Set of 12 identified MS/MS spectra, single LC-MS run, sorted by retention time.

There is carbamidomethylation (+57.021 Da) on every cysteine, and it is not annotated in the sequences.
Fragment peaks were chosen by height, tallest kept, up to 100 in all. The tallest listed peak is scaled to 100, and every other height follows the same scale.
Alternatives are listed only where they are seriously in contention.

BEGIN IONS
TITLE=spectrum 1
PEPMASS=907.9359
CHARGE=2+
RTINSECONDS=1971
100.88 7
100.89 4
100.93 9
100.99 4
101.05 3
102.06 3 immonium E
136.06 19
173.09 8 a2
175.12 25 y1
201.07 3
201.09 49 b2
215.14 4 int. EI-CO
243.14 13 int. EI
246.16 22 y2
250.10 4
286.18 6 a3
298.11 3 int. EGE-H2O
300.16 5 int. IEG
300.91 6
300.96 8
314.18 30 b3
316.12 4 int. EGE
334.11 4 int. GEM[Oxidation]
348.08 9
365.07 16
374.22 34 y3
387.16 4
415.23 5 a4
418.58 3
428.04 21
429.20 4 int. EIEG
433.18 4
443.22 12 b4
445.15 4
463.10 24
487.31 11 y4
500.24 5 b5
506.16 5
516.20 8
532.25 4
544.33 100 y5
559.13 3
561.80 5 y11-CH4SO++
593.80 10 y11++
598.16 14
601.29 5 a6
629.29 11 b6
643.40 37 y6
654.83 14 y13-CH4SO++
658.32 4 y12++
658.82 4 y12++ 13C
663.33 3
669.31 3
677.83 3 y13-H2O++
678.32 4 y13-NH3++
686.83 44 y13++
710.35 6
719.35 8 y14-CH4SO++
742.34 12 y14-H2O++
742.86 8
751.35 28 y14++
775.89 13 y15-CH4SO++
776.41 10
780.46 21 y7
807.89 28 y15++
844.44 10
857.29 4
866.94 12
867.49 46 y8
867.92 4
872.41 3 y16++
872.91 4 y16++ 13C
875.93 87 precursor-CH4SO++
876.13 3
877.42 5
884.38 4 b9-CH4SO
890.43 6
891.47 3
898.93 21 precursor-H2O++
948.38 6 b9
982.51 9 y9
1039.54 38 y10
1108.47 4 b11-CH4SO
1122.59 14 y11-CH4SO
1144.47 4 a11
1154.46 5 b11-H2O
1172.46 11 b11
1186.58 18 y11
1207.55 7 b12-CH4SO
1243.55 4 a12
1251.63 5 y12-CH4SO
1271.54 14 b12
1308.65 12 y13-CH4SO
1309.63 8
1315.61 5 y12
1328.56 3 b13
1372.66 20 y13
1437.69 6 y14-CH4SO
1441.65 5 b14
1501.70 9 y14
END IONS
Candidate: AEIEGEM[Oxidation]GDSHVGLQAR - confident

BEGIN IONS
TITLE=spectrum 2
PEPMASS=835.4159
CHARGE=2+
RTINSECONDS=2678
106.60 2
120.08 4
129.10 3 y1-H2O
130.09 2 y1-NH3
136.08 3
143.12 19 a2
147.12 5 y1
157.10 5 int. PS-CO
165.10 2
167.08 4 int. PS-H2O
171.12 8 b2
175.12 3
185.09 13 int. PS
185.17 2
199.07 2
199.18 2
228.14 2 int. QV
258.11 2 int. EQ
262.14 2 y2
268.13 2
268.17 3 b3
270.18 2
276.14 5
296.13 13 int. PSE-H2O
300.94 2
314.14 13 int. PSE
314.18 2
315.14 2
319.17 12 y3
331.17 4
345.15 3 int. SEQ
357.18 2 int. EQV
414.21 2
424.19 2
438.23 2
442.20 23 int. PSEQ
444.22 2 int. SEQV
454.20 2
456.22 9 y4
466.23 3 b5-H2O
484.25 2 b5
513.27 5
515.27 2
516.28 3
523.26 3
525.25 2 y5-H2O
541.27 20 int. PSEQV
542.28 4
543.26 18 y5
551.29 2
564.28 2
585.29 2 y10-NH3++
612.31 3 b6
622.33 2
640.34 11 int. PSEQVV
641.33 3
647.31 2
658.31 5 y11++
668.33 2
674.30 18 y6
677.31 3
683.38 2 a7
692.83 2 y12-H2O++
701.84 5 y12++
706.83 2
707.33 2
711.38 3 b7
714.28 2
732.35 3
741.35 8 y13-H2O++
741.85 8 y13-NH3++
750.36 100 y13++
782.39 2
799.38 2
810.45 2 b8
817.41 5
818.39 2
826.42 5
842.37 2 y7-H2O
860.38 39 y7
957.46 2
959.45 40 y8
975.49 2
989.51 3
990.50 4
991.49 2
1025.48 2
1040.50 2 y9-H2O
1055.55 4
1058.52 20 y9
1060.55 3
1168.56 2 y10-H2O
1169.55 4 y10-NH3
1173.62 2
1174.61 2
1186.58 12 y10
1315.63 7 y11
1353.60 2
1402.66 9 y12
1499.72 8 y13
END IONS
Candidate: GLPSEQVVWMSHGDK - confident
Source protein: GMP synthase [glutamine-hydrolyzing] (guaA, A0A1D2LS55); Position in protein: 121-135

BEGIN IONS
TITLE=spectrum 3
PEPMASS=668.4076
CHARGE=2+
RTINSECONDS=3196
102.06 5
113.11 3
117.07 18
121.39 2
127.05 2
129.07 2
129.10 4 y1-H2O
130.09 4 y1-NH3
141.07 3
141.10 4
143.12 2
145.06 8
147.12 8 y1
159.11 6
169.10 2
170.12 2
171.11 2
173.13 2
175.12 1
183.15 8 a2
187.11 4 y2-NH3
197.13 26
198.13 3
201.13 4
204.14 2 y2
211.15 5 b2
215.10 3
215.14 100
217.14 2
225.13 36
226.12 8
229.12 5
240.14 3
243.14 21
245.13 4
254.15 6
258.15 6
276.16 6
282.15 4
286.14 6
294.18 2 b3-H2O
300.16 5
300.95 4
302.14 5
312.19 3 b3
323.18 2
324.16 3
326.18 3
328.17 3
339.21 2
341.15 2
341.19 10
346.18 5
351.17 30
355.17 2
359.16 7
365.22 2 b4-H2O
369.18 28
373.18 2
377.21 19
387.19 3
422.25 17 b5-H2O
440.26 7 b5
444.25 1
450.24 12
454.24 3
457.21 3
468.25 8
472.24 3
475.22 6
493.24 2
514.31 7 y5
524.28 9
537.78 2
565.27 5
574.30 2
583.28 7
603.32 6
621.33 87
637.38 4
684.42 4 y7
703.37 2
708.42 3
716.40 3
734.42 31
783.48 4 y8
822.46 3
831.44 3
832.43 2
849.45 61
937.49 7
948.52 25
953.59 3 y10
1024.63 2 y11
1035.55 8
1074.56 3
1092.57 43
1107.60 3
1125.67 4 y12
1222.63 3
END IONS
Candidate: PLTAGIVGLPNVGK - fairly confident
Source protein: Ribosome-binding ATPase YchF (engD, A0A1D2KFK5); Position in protein: 2-15
Another precursor seems to contribute: ELGSVDLPFTEK [z=2] - b2 243.14, y2 276.16, b3 300.16, y3 377.21, b4 387.19, y4 524.28, y5 621.33, y6 734.42, y7 849.45, y8 948.52, y9 1035.55, y10 1092.57

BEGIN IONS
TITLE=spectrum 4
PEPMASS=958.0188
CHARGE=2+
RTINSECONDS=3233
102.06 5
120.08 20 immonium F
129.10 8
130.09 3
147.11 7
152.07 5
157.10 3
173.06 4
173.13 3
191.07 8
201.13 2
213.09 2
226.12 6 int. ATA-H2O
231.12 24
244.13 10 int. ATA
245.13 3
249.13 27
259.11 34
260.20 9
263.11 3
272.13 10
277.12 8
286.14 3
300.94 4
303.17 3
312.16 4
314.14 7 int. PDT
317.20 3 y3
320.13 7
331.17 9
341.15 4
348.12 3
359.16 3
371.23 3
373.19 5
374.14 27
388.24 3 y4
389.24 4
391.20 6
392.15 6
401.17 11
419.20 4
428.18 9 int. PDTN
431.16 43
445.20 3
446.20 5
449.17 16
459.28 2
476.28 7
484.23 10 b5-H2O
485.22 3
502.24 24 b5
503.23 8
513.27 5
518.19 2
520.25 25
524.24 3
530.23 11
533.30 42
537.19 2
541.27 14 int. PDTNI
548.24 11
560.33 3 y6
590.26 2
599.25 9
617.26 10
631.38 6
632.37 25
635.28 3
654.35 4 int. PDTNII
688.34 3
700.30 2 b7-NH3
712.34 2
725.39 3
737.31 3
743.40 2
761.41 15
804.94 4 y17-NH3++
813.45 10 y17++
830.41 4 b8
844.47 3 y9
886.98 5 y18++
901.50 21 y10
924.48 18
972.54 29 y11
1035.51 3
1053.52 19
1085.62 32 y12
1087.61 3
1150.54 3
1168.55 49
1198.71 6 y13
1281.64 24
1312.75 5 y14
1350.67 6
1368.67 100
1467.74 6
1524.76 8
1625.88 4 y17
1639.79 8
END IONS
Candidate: AAFPDTNIIAGNVATAAAAR - confident
Source protein: Inosine-5'-monophosphate dehydrogenase (guaB, A0A1D2KFH5); Position in protein: 269-288
Another precursor seems to contribute: EFDGVSLDEYEVGSEIK [z=2] - y1 147.11, y2 260.20, b2 277.12, y3 389.24, b3 392.15, b4 449.17, y4 476.28, y5 533.30, b5 548.24, y6 632.37, b6 635.28, y7 761.41, y8 924.48, y9 1053.52, y10 1168.55, y11 1281.64, y12 1368.67, y13 1467.74, y14 1524.76, y15 1639.79

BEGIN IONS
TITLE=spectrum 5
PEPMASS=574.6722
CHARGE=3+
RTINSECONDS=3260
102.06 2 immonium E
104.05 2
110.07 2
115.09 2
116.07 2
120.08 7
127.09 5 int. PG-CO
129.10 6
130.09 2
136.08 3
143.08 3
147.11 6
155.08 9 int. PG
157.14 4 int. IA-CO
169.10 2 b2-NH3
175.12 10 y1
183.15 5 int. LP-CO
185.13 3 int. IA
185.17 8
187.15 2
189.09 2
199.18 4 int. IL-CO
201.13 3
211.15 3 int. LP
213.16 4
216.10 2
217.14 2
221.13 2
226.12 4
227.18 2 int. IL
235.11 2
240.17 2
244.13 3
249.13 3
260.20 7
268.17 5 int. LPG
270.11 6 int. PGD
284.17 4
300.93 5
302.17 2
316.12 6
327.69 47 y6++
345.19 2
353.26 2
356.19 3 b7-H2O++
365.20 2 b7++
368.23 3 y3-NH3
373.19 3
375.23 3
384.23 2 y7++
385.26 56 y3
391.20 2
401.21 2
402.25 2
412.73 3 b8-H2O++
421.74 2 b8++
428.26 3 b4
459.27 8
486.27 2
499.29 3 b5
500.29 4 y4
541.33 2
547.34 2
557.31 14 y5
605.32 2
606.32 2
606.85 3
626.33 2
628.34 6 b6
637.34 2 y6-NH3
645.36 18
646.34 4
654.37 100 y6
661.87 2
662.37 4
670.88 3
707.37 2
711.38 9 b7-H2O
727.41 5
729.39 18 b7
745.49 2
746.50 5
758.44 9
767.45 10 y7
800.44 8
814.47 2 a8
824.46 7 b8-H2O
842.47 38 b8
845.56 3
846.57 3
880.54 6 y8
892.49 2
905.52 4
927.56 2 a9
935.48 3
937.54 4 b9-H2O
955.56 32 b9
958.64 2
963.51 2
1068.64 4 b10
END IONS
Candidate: KGEIAETILLPGDPLR - confident
Source protein: Purine nucleoside phosphorylase DeoD-type (deoD, A0A1D2K8X1); Position in protein: 9-24

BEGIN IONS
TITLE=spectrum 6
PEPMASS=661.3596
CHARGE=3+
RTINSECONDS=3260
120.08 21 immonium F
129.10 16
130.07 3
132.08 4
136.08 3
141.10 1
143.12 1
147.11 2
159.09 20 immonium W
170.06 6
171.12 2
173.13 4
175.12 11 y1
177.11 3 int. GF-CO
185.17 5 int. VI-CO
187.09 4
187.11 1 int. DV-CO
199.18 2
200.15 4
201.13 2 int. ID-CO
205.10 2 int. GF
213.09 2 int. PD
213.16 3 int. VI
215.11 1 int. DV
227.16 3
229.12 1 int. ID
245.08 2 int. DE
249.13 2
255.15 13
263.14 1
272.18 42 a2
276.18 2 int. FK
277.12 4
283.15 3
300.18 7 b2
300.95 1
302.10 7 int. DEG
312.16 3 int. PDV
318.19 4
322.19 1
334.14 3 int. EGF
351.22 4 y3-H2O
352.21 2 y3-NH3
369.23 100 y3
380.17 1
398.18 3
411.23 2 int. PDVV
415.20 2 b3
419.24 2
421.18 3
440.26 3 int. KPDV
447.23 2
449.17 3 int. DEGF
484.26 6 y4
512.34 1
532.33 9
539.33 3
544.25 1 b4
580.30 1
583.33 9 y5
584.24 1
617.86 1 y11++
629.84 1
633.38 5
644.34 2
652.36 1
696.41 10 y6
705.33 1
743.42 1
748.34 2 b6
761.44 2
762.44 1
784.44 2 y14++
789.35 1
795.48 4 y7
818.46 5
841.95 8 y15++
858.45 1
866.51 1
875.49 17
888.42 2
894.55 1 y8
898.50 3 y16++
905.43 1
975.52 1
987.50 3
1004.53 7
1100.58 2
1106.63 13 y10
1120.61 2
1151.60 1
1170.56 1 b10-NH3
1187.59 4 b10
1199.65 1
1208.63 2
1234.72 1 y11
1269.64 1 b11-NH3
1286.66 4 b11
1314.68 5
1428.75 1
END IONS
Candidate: WIDEGFKPDVVIVDPPR - confident

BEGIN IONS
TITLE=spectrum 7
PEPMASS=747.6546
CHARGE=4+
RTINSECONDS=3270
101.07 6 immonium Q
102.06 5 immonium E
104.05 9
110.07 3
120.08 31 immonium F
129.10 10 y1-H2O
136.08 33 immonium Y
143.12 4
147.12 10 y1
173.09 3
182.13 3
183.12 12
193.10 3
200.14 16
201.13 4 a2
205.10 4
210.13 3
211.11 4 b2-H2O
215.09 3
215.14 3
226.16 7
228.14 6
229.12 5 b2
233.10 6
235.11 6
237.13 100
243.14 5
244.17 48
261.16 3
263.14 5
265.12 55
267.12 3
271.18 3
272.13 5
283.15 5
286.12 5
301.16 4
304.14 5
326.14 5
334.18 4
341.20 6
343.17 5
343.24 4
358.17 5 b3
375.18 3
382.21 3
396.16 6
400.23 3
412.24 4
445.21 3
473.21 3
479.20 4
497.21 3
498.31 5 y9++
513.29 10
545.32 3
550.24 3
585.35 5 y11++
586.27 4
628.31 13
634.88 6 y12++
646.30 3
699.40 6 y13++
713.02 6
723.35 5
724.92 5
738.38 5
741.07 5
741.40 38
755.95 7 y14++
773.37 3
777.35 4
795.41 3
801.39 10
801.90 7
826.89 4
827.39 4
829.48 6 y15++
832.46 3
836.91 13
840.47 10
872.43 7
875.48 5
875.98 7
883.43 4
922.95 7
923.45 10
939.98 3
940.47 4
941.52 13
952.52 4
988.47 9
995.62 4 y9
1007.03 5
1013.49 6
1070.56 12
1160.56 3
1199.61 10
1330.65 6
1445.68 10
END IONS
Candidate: LDELDPIEQNYFLEVSSPGAERPLKK - fairly confident
Source protein: Ribosome maturation factor RimP (rimP, A0A1D2L8M6); Position in protein: 63-88
Another precursor seems to contribute: TYMTAAGVDMEETVLDTAGHK [z=3] - b2 265.12, y3 341.20, b3 396.16, y4 412.24, y5 513.29, y6 628.31, y7 741.40, y8 840.47, y9 941.52, y10 1070.56, y11 1199.61, y12 1330.65, y13 1445.68

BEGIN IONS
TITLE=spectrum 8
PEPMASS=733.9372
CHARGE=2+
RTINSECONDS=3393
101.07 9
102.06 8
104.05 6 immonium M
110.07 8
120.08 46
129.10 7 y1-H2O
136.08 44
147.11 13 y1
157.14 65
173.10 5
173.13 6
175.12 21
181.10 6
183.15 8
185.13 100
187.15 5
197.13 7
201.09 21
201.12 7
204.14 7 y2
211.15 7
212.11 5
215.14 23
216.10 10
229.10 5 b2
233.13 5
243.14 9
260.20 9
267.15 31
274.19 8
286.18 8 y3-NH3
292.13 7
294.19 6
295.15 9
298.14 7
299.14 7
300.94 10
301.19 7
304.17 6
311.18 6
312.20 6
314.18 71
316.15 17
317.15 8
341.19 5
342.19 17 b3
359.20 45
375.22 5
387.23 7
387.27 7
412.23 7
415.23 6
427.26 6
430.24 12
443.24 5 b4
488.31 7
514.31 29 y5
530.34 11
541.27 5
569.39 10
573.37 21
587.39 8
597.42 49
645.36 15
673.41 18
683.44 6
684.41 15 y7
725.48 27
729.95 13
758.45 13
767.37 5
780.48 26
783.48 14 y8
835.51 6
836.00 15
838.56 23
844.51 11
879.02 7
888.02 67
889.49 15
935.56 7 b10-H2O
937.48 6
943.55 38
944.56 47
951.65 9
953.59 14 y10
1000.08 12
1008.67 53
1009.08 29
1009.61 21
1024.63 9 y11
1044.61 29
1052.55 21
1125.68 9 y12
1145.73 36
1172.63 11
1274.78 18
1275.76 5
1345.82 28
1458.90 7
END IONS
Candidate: MPLTAGIVGLPNVGK - fairly confident
Source protein: Ribosome-binding ATPase YchF (engD, A0A1D2KFK5); Position in protein: 1-15
Another precursor seems to contribute: IAELSQTIAEHGLIQPIIVR [z=3] - y1 175.12, b2 185.13, y2 274.19, b3 314.18, y3 387.27, b4 427.26, y5 597.42, y7 838.56, y8 951.65, y9 1008.67, y10 1145.73, y11 1274.78, y12 1345.82, y13 1458.90

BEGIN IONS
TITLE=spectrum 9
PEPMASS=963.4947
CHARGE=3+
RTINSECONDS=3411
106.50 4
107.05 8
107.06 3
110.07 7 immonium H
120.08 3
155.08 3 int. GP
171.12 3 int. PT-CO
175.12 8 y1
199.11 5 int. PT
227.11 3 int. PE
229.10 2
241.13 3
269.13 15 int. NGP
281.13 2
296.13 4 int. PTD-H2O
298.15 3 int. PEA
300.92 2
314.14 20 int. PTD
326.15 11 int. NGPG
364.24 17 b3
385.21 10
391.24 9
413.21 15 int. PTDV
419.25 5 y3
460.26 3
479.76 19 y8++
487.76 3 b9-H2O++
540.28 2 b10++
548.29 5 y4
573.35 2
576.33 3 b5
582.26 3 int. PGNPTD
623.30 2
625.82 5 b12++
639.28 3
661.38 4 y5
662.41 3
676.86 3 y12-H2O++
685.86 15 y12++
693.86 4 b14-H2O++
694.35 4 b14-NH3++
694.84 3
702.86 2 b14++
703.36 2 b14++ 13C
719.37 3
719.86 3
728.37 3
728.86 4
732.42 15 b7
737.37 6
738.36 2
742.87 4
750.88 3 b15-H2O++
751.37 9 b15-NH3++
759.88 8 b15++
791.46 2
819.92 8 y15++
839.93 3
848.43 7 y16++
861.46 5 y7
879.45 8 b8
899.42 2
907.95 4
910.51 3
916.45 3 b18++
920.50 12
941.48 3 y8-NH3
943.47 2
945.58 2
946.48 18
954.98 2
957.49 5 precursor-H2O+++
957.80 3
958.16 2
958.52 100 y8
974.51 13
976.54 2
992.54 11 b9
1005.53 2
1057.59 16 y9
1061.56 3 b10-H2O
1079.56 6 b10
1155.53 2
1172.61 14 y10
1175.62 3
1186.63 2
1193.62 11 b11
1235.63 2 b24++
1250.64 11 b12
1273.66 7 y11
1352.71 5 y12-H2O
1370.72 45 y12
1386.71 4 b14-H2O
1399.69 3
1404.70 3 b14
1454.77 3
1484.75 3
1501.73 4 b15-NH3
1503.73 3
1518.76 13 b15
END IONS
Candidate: LLHPDGVM[Oxidation]LSNGPGNPTDVPEALEMIR - confident
Source protein: Carbamoyl phosphate synthase small chain (pyrAA, A0A1D2JX70); Position in protein: 209-235

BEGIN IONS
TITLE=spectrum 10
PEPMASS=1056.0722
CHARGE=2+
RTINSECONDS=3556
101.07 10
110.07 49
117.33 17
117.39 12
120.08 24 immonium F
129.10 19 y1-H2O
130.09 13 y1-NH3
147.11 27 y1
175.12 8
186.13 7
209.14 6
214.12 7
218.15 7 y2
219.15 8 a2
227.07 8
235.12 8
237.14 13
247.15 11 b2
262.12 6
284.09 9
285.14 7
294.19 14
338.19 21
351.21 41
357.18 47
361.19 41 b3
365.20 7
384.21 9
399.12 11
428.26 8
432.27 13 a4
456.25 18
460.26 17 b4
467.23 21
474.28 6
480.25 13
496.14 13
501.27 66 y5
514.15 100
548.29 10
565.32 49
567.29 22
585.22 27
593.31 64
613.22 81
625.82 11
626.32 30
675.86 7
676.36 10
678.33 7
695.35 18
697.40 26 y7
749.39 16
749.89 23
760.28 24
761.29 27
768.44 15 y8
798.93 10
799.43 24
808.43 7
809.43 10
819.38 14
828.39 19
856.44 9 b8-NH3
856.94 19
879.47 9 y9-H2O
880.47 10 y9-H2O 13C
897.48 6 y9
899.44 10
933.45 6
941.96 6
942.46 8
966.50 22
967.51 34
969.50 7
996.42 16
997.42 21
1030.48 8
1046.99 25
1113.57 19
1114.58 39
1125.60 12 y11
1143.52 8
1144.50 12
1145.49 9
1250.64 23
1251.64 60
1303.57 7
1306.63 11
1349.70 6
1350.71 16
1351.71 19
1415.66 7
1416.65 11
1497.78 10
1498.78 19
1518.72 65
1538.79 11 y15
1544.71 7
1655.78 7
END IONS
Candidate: VFNVLGENIDLEAPVPADAK - confident
Source protein: ATP synthase subunit beta (atpD, A0A2X0QPK8); Position in protein: 98-117

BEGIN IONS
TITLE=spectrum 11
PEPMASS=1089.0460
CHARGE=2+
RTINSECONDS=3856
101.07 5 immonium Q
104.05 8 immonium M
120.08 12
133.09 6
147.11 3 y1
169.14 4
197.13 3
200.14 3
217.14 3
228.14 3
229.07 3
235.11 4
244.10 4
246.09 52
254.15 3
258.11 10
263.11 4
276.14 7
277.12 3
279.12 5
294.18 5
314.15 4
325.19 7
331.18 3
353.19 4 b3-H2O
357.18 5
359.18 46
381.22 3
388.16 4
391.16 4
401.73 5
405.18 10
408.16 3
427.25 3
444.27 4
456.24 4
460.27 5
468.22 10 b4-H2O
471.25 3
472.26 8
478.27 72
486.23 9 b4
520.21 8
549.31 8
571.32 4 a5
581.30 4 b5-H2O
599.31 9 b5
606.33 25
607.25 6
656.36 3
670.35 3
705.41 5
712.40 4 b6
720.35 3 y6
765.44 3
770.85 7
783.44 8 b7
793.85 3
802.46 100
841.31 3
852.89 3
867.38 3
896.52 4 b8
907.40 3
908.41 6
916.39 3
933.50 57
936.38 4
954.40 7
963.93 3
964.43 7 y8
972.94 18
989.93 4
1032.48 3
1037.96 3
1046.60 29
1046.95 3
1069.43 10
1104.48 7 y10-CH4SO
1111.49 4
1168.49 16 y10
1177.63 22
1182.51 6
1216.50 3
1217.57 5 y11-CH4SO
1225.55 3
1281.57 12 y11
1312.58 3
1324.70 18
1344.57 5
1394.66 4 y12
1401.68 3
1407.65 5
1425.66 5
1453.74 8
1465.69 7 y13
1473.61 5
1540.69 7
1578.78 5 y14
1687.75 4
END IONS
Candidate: ELQDIIAILGM[Oxidation]DEISDEEK - fairly confident
Source protein: ATP synthase subunit beta (atpD, A0A2X0QPK8); Position in protein: 382-400

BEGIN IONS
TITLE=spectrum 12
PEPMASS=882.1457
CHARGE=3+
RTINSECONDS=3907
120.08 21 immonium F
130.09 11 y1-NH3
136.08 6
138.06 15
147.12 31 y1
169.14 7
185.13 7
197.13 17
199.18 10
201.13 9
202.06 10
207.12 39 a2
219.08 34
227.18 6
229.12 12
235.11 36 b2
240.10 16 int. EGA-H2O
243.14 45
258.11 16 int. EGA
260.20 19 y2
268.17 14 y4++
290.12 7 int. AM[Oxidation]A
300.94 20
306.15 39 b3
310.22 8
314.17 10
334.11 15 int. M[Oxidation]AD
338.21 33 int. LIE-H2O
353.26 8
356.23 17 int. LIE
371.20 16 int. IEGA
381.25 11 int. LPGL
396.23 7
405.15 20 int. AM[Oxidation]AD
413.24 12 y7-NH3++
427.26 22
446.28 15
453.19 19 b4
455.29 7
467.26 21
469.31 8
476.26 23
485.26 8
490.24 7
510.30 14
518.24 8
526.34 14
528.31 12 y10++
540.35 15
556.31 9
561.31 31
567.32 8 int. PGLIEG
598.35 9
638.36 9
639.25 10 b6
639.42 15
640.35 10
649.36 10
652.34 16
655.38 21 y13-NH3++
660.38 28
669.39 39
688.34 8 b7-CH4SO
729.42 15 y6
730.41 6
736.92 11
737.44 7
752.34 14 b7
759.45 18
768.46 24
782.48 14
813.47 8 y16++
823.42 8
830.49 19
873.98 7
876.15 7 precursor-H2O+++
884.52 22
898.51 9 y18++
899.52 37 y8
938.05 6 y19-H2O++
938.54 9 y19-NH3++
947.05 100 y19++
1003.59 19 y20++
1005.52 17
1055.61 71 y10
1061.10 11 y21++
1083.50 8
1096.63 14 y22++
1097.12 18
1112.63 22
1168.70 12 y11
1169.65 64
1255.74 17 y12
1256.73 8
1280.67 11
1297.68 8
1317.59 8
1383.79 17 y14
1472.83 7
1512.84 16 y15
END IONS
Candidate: SFAM[Oxidation]ADLPGLIEGASLGVGLGHQFLK - confident

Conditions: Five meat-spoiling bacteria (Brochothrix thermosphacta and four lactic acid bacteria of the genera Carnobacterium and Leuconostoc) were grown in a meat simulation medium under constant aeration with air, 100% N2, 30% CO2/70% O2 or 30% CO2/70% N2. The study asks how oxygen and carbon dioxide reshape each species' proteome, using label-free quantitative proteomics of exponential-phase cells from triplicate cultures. The sample was digested using trypsin. Mass spectrometer Q Exactive HF-X, fragmentation HCD.